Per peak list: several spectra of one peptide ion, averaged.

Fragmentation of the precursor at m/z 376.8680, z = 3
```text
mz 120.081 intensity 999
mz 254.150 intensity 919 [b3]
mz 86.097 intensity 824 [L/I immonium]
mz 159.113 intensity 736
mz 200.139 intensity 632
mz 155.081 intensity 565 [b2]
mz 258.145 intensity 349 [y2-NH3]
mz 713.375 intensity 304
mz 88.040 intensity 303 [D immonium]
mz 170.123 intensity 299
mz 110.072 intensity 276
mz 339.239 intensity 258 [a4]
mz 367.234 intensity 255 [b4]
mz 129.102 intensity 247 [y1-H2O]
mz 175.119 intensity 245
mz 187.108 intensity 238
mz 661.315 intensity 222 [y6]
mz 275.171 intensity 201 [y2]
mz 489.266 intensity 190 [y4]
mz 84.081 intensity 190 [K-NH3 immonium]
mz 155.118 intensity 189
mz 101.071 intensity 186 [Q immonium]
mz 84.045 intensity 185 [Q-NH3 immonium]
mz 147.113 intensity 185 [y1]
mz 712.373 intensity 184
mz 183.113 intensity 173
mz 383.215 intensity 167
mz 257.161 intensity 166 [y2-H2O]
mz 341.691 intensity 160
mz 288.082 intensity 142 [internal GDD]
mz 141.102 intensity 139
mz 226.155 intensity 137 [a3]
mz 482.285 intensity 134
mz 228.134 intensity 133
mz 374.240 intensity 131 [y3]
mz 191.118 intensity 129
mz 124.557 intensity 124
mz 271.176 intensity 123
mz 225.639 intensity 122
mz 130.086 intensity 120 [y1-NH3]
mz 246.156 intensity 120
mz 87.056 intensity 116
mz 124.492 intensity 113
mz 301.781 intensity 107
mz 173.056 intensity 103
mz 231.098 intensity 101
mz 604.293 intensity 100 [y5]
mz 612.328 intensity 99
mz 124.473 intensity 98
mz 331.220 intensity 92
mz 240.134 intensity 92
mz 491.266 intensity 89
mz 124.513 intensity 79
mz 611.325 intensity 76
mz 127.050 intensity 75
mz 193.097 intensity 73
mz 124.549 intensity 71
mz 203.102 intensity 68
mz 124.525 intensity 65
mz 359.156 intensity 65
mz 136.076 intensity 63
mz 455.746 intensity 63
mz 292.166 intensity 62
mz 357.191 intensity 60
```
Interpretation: PGVITGDDVQK, almost certain
Theoretical neutral mass: 1127.5823 Da; Species: Escherichia coli; Order not fixed by the main ion series: P1-G2

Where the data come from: The sample was sourced from Escherichia coli. Ions fragmented via HCD.